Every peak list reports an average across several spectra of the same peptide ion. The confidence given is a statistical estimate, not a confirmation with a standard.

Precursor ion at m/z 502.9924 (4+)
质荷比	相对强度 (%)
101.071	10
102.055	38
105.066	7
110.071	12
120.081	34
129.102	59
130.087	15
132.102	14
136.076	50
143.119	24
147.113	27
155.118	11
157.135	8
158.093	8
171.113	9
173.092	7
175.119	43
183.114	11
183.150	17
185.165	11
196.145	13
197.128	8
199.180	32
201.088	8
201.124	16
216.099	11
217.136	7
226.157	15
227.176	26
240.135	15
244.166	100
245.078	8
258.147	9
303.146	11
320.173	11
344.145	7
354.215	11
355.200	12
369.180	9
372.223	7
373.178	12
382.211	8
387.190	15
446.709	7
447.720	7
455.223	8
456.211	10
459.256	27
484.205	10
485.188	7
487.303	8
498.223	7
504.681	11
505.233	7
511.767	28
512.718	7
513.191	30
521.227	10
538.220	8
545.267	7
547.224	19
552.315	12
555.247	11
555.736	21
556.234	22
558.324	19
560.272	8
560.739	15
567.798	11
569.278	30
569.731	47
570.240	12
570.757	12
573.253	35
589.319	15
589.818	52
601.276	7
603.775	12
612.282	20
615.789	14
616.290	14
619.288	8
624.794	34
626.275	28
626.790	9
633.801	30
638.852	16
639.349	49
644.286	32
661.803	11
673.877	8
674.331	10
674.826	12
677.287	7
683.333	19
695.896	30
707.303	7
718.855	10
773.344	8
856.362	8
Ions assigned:
147.113: y1
244.166: y2
372.223: y3
459.256: y4
558.324: y5
569.278: y10²⁺
633.801: y11²⁺
683.333: y12²⁺
718.855: y13²⁺
258.147: b2
387.190: b3
573.253: b5
644.286: b6
513.191: b9²⁺
569.731: b10²⁺
626.275: b11²⁺
661.803: b12²⁺
129.102: y1-H2O
130.087: y1-NH3
226.157: y2-H2O
354.215: y3-H2O
355.200: y3-NH3
560.272: y10-H2O²⁺
624.794: y11-H2O²⁺
674.331: y12-H2O²⁺
674.826: y12-NH3²⁺
240.135: b2-H2O
369.180: b3-H2O
484.205: b4-H2O
485.188: b4-NH3
555.247: b5-H2O
556.234: b5-NH3
504.681: b9-NH3²⁺
560.739: b10-H2O²⁺
616.290: a6
101.071: immonium Q
102.055: immonium E
570.240: b10²⁺ 13C
Call: KEEDAAVEDLLAEVSQPK and a potassium ion in place of a proton (+37.956 Da), position not fixed by the fragments, probability 99%
Protein match: Fatty acid oxidation complex subunit alpha (fadB, P21177) | Position in protein: 602-619

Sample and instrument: Taxon: Escherichia coli. The data were collected using HCD fragmentation.